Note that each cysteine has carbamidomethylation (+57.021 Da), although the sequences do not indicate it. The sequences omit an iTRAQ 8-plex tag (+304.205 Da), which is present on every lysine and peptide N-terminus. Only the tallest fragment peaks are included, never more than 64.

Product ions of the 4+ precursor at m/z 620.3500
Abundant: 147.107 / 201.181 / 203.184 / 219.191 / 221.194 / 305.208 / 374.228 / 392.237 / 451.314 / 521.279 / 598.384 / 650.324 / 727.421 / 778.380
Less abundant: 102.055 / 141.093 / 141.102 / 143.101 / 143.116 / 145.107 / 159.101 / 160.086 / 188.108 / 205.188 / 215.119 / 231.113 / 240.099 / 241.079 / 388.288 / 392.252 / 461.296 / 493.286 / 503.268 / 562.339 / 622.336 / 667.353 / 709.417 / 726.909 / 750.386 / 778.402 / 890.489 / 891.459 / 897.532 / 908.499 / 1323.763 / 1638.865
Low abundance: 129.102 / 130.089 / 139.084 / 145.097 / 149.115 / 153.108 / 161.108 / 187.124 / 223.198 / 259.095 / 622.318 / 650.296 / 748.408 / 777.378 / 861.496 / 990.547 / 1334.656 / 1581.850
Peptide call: SEEQLKEEGIEFK (99%)
Elemental formula: C89[13C]21H180N25[15N]3O35 | Monoisotopic mass: 2477.3781 Da | Intensity explained: 48% | Protein match: Dihydrolipoyl dehydrogenase, mitochondrial (Dld, O08749) | Residues: 405-417 | Taxon: Mus musculus | Precursor neutral mass: 2477.371 Da | Order not fixed by the main ion series: none
Identified fragments:
* 451.314 = y1
* 778.380 = b4
* 598.384 = y2
* 521.279 = b2
* 650.324 = b3
* 305.208 = intact tag
* 392.237 = b1
* 727.421 = y3
* 1638.865 = b9
* 1323.763 = b6
* 891.459 = b5
* 709.417 = y3-H2O
* 493.286 = a2
* 750.386 = a4
* 102.055 = imm E
* 503.268 = b2-H2O
* 726.909 = b7++
* 897.532 = y5
* 622.336 = a3
* 748.408 = KEEG internal
* 1581.850 = b8

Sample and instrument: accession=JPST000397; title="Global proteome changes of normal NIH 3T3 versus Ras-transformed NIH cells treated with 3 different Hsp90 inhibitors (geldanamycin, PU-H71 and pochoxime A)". The sample was taken from Mus musculus. The sample: material: cultured fibroblast cells; time: 24 h treatment; medium: DMEM with 10% fetal bovine serum; mixed in run: normal NIH-3T3 and Ras-transformed NIH-3T3 cells treated with vehicle (DMSO), geldanamycin, PU-H71 or pochoxime A. Proteins were digested with trypsin. Acquired on TripleTOF 5600.